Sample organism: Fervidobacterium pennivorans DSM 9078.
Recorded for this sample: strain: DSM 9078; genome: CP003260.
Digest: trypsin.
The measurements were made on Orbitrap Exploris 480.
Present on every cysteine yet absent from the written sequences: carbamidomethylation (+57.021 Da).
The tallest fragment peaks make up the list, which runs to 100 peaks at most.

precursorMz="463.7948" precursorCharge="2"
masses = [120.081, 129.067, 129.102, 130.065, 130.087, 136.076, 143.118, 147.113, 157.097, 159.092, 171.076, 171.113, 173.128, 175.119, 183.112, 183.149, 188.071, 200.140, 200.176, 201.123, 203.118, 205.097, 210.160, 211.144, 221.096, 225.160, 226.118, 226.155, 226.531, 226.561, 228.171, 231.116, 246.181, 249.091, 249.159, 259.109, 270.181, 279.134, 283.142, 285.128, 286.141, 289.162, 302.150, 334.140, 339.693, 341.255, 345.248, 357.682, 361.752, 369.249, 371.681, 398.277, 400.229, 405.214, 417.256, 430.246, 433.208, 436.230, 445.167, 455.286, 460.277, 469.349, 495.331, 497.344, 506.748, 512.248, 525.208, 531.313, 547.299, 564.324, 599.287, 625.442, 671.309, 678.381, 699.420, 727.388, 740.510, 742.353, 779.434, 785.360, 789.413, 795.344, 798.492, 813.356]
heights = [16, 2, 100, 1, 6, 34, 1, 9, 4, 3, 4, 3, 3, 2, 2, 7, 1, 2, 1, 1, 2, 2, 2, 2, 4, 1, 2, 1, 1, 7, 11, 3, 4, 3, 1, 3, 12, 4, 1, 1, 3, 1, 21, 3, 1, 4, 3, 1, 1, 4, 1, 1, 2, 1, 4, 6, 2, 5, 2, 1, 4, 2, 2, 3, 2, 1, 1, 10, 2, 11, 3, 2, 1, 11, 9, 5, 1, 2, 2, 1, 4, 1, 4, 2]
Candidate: KVGLVKPW (near certain)
Modified residues: none
Chemical formula: C46H75N11O9
Calculated mass: 925.5749 Da
Precursor error: +0.1 ppm
Intensity explained: 17%
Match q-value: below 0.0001
Species: Fervidobacterium pennivorans
Termini: one end was not made by the enzyme
Annotated peaks:
205.10 → y1
302.15 → y2
430.25 → y3
699.42 → y6
798.49 → y7
228.17 → b2
398.28 → b4
497.34 → b5
625.44 → b6
361.75 → b7^2
210.16 → b2-18
211.14 → b2-17
200.18 → a2
469.35 → a5
455.29 → p-17^2
159.09 → imm. W